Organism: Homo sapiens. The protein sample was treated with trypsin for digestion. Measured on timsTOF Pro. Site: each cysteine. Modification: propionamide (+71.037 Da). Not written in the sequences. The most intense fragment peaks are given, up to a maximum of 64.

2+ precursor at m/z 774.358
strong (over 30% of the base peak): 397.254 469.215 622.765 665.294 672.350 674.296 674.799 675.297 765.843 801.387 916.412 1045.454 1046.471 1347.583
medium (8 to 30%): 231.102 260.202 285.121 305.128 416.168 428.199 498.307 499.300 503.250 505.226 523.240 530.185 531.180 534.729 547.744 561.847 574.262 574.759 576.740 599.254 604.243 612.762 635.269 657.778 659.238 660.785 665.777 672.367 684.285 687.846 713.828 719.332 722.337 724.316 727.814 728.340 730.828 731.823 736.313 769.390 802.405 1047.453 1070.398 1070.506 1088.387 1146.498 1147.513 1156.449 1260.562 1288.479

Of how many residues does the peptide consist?
It contains 13 residues.

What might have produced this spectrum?
SLSNTEDECTHLK
Chance of being right: 0.99

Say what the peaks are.
y3 (397.254); y4 (498.307); b5 (503.250); y8 2+ (523.240); y11-H2O 2+ (665.294); y11-NH3 2+ (665.777); y5 (672.350); y11 2+ (674.296); y11 2+ isotope (674.799); y11 2+ 2nd isotope (675.297); y12-NH3 2+ (722.337); y12 2+ (730.828); p-NH3 2+ (765.843); y6 (801.387); y7 (916.412); y8 (1045.454); y9 (1146.498); y10 (1260.562); y11 (1347.583)